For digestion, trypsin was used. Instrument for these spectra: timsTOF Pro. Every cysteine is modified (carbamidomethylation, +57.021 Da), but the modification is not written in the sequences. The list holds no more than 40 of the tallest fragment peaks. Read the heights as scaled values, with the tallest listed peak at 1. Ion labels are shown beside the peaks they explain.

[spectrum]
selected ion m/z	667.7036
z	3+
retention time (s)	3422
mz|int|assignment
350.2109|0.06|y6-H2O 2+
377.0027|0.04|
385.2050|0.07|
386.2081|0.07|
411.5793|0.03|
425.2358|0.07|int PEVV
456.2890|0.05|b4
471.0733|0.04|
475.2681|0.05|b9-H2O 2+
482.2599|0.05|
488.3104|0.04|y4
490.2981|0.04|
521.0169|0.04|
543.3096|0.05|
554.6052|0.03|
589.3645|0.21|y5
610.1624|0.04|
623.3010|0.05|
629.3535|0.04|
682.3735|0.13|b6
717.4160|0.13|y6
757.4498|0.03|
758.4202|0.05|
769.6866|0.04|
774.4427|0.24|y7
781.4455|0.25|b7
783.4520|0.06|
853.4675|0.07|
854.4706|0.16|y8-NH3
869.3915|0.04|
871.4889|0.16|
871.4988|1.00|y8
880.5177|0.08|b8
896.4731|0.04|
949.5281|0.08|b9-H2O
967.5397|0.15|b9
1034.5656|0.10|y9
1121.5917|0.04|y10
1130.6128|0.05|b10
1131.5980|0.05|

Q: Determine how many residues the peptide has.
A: The peptide is 18 residues long.

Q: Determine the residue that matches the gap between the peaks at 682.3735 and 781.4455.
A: The separation is 99.0720, consistent with valine (V) at residue mass 99.0684.

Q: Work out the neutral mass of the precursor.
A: Neutral mass = 3 × (m/z − 1.00728) = 2000.089 Da.

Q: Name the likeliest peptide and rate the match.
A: VKVEPEVVSYPGQTVTLR - 99%

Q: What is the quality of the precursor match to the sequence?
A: Theoretical m/z = 667.7054, thus error = -2.6 ppm.

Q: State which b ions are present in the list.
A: b4, b6, b7, b8, b9 and b10.